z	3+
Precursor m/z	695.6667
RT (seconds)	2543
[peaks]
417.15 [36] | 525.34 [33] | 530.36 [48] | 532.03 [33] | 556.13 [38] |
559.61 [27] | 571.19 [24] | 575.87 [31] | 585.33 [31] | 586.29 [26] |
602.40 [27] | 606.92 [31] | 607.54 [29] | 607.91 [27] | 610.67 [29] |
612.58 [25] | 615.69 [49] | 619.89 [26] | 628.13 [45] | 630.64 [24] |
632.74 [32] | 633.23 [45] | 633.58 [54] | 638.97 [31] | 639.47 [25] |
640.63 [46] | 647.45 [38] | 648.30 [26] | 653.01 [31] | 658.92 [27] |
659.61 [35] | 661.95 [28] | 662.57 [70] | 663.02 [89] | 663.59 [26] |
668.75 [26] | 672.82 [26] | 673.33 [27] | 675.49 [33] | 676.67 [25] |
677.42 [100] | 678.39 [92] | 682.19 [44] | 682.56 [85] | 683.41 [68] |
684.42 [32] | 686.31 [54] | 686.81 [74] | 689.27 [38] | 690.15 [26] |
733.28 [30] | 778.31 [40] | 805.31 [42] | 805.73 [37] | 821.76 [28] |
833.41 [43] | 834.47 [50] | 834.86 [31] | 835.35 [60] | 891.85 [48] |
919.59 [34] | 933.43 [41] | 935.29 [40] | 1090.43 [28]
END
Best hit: IGYEHTSFC(+57.02)GQQFILER (0.90)
Modifications: carbamidomethylation on C9
Chemical formula: C93H137N25O28S
Calculated mass: 2083.9786 Da
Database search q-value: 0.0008
Protein: Beta-crystallin A1 (Cryba1, P02525)
Protein's organism: Mus musculus
Measured neutral mass: 2083.978 Da
Peptide ends: one end was not made by the enzyme
Residues the ladder does not order: I1-F8, C9-G10, L15-R17
Annotation:
  417.15 y3
  530.36 y4
  575.87 y9^2
  640.63 b11^2
  673.33 a6
  677.42 y5
  778.31 b13^2
  805.31 y6
  834.86 b14^2
  933.43 y7
  935.29 b8

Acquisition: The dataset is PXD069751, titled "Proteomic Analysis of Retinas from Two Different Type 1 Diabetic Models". Sample from Mus musculus. Recorded for this sample: material: retina. The peptides result from digestion with trypsin. Fragment spectra were generated by CID and measured on Orbitrap Eclipse. Expect fragment mass errors of up to 0.5 m/z.